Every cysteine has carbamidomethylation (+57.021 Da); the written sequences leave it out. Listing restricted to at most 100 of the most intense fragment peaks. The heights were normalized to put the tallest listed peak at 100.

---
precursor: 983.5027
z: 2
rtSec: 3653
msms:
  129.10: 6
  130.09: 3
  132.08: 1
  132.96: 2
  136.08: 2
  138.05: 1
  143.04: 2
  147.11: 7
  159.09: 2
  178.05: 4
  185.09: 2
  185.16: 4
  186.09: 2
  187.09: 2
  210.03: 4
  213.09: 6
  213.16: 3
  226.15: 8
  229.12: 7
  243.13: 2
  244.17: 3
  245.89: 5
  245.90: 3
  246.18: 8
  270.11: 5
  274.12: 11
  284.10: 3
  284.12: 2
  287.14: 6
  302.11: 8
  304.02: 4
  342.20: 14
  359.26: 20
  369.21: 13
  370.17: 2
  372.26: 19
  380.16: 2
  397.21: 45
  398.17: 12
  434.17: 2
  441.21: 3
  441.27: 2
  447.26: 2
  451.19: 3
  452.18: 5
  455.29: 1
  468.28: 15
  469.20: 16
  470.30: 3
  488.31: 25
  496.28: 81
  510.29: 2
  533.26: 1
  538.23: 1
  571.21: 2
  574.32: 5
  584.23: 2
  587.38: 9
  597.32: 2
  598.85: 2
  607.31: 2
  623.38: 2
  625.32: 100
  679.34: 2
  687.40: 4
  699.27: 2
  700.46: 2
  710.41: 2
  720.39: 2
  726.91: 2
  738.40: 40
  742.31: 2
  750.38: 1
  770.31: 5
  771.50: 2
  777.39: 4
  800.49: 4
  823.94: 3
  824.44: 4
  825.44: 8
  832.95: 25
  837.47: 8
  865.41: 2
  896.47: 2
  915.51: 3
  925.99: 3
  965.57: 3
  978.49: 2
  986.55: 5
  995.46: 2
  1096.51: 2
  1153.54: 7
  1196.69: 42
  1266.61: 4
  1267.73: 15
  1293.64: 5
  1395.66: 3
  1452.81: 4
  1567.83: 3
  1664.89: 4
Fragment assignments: 397.21 is internal PIAD | 1196.69 is y_11 | 832.95 is y_16 2+ | 372.26 is y_3 | 469.20 is internal PDGQA | 1267.73 is y_12 | 342.20 is internal DIL | 398.17 is internal PDGQ | 274.12 is a_2 | 302.11 is b_2 | 147.11 is y_1 | 129.10 is y_1-H2O | 986.55 is y_9 | 574.32 is y_5 | 770.31 is b_7 | 270.11 is internal PDG | 1664.89 is y_16 | 800.49 is y_7 | 824.44 is y_16-NH3 2+ | 687.40 is y_6 | 1452.81 is y_14 | 915.51 is y_8 | 1567.83 is y_15 | 925.99 is y_17 2+ | 284.10 is b_2-H2O | 130.09 is y_1-NH3 | 823.94 is y_16-H2O 2+ | 699.27 is b_6 | 726.91 is y_14 2+ | 742.31 is a_7 | 598.85 is y_11 2+ | 571.21 is b_5 | 510.29 is internal PIADI | 159.09 is Imm-W | 623.38 is internal PIADIL
Best hit: DWPDGQAPIADILSDPKK (probable, 95%)
Formula: C88H136N22O29 | Theoretical neutral mass: 1964.9844 Da | Mass error: +3.3 ppm | Share of listed intensity explained: 38% | Cleavages seen: 14 of 17 | Protein: NACHT, LRR and PYD domains-containing protein 11 (NLRP11, P59045) | Residues: 206-223 | Observed mass: 1964.991 Da

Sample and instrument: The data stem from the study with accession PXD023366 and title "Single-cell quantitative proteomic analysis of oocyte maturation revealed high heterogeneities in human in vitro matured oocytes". In terms of species, the sample is from Homo sapiens. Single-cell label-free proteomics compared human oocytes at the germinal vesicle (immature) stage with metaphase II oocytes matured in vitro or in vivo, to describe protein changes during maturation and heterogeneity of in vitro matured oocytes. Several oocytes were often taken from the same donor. Single oocytes lysed in RapiGest, reduced with DTT, alkylated with iodoacetamide, digested with trypsin, desalted on StageTips; label-free LC-MS/MS on a Q Exactive HF. Sample details: material: oocyte (single cell); time: germinal vesicle stage; treatment: none (immature). Digestion enzyme: trypsin. The peptide ions were fragmented by HCD; the mass spectrometer was Q Exactive HF.